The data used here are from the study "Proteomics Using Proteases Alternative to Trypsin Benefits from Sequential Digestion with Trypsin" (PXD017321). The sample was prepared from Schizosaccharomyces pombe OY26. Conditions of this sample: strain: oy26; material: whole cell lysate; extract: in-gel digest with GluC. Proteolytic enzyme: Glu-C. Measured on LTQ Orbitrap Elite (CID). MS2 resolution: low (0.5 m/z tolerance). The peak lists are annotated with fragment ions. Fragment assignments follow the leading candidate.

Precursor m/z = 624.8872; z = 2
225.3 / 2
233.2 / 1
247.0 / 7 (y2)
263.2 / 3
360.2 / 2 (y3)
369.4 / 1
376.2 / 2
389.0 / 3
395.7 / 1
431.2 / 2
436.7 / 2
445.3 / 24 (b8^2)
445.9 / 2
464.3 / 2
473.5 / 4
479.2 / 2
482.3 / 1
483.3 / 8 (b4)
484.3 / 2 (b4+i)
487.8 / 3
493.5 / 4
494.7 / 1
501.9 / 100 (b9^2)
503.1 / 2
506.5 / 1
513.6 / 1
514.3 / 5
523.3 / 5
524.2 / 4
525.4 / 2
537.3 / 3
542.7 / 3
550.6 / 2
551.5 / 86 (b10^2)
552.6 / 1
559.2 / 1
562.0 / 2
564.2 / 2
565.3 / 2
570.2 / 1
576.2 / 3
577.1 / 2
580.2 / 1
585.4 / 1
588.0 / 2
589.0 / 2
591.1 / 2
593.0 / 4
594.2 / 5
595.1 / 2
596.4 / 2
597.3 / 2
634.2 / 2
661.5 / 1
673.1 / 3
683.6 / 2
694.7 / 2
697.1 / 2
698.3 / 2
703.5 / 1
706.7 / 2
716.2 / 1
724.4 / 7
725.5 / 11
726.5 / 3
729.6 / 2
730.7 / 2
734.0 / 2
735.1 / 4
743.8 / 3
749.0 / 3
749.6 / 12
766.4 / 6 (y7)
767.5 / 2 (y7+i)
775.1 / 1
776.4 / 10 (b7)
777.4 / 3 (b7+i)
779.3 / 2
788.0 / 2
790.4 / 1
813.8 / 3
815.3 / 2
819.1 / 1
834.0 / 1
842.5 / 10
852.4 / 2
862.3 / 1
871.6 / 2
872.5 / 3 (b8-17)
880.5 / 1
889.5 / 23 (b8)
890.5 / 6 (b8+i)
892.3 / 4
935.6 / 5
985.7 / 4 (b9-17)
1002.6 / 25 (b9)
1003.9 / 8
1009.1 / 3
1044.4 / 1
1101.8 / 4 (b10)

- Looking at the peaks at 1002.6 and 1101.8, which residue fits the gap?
  The spacing comes out at 99.2. That corresponds to valine (V), residue mass 99.1.

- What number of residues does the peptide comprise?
  Its length is 11 residues.

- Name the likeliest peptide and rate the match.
    RIVNPPVILVE | 99%